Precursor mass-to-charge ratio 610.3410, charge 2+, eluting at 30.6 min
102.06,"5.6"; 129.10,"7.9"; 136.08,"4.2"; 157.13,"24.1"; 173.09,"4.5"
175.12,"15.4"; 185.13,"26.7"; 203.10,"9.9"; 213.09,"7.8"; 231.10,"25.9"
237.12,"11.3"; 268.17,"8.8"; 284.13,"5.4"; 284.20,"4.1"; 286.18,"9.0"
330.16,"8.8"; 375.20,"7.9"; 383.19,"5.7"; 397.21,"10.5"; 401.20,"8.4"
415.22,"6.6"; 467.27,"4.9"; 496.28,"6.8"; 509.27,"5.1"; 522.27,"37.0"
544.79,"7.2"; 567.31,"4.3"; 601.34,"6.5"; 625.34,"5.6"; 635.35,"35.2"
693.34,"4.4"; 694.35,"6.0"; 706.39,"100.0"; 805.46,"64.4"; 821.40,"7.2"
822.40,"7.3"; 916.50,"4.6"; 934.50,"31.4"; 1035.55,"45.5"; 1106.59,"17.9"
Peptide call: LATEVAIFAER
Confidence: confident
Other candidates: none in contention
Error: +5.4 ppm
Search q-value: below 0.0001
Protein match: TIGR00255 family protein (SAMN02745219_00478, A0A1M6BQM2)
Peak annotations: 706.39 (y6) | 805.46 (y7) | 1035.55 (y9) | 522.27 (y4) | 635.35 (y5) | 934.50 (y8) | 185.13 (b2) | 231.10 (int. TE) | 157.13 (a2) | 1106.59 (y10) | 175.12 (y1) | 397.21 (b4-H2O) | 203.10 (int. TE-CO) | 286.18 (b3) | 268.17 (b3-H2O) | 330.16 (int. TEV) | 401.20 (int. ATEV) | 375.20 (y3) | 213.09 (int. TE-H2O) | 544.79 (y10-H2O²⁺) | 496.28 (b5-H2O) | 415.22 (b4) | 601.34 (parent-H2O²⁺) | 102.06 (immonium E) | 509.27 (y9-H2O²⁺) | 173.09 (int. AT) | 567.31 (b6-H2O)

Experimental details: The sample analysed here came from Desulfofundulus sp. TPOSR. Conditions of this sample: strain: TPOSR (DSM 110707); genome: GCF_011393055.1; material: cells; treatment: lactate (20 mM) as electron donor; time: mid-exponential phase. Peptides were produced with trypsin as the protease. Which instrument and fragmentation? Orbitrap Exploris 480 and HCD.